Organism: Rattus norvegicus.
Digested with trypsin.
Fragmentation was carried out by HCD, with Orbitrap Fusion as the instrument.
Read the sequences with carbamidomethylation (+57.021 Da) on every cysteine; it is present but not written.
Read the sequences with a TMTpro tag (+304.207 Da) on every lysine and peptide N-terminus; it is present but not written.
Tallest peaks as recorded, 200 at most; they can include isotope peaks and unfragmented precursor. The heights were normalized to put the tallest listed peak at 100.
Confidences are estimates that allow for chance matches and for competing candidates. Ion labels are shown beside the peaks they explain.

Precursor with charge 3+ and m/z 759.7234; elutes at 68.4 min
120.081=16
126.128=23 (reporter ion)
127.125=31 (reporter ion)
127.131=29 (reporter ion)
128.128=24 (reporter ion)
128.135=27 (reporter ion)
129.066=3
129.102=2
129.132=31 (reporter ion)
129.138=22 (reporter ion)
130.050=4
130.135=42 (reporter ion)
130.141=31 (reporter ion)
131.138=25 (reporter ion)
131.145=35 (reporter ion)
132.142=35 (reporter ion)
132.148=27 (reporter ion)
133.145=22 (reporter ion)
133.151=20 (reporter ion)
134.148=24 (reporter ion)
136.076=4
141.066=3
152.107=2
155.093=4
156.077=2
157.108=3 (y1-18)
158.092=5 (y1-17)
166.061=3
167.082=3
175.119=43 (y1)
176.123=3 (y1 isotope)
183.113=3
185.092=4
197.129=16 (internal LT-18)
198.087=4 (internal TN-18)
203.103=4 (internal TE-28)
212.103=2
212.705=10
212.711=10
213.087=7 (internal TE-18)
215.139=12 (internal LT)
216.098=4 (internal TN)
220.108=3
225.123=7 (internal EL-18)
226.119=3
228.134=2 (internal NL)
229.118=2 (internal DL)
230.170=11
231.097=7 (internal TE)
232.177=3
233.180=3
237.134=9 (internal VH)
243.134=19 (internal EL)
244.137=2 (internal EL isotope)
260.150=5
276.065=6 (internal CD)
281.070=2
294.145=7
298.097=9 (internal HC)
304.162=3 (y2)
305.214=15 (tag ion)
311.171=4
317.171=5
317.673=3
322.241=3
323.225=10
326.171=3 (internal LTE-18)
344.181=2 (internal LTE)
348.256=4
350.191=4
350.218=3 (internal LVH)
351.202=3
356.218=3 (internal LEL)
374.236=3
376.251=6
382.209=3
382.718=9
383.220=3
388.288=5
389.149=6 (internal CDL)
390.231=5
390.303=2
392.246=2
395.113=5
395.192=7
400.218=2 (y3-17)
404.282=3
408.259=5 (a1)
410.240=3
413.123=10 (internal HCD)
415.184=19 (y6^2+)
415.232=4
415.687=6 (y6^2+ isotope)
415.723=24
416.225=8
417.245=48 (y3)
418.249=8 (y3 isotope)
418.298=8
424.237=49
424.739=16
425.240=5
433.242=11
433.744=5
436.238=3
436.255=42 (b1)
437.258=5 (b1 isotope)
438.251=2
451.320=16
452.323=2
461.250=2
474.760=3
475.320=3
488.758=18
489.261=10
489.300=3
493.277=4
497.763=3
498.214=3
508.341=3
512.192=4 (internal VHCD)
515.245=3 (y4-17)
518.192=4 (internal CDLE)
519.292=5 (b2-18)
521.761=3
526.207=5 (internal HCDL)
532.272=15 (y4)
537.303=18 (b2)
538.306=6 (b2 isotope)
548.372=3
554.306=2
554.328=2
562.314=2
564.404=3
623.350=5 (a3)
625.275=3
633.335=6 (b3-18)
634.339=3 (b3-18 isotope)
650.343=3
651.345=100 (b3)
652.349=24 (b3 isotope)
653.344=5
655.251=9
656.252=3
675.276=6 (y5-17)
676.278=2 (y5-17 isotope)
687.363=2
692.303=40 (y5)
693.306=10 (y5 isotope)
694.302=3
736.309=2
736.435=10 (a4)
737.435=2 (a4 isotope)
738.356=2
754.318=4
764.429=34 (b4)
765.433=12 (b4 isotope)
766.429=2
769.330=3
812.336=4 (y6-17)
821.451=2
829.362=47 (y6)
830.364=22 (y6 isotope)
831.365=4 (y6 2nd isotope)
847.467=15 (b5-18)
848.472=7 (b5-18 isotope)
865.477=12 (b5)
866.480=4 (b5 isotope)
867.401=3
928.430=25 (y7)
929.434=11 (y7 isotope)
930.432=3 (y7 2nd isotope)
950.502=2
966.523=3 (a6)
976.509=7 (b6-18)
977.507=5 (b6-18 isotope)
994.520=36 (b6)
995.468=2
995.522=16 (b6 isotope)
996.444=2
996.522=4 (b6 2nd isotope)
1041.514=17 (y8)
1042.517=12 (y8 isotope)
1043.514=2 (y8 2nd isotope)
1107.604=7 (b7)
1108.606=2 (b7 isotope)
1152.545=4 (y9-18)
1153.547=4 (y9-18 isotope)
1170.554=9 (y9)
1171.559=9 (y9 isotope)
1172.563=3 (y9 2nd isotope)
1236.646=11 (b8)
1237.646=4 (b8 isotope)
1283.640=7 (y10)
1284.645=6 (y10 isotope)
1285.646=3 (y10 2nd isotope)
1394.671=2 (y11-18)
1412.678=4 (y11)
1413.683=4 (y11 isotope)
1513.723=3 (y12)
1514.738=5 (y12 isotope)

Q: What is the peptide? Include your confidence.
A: {"MTNLTELELVHCDLER": 0.99}

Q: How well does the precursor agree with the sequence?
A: A theoretical m/z of 759.7228 puts the error at +0.8 ppm.

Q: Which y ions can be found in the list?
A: y1, y2, y3, y4, y5, y6, y7, y8, y9, y10, y11 and y12.

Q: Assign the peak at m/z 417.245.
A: m/z 417.245 corresponds to y3, i.e. the last 3 residues (LER), charge 1+.